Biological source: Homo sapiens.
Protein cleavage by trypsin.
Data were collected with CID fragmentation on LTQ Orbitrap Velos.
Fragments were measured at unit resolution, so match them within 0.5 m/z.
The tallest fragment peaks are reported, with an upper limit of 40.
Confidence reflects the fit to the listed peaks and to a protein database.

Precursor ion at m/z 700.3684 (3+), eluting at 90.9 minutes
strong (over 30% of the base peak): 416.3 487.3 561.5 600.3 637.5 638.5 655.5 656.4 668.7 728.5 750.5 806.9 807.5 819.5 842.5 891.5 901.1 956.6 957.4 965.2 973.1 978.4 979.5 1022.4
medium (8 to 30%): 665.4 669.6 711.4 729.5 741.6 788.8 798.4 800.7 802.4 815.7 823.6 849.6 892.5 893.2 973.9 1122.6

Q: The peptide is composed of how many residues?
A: It contains 18 residues.

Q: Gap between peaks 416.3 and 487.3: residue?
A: Difference 71.0, in line with alanine (A) (residue mass 71.0).

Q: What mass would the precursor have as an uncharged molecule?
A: It is 2098.083 Da, since (m/z − 1.00728) × 3 gives that value.

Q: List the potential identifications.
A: VAQGIR[Label:13C(6)15N(4)]EEEVSYQLAFNK[Label:13C(6)15N(2)]
Estimated probability: 99%
Runners-up: n/a

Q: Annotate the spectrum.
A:
- 416.3: y3
- 487.3: y4
- 561.5: b10^2+
- 600.3: y5
- 668.7: y11^2+
- 711.4: y6-NH3
- 728.5: y6
- 729.5: y6 isotope
- 741.6: b13-H2O^2+
- 750.5: b13^2+
- 806.9: b14^2+
- 815.7: y13^2+
- 842.5: b15^2+
- 891.5: y7
- 892.5: y7 isotope
- 901.1: y15^2+
- 965.2: y16^2+
- 973.1: b17^2+
- 978.4: y8
- 979.5: y8 isotope
- 1022.4: b9

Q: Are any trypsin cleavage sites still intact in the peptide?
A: None present.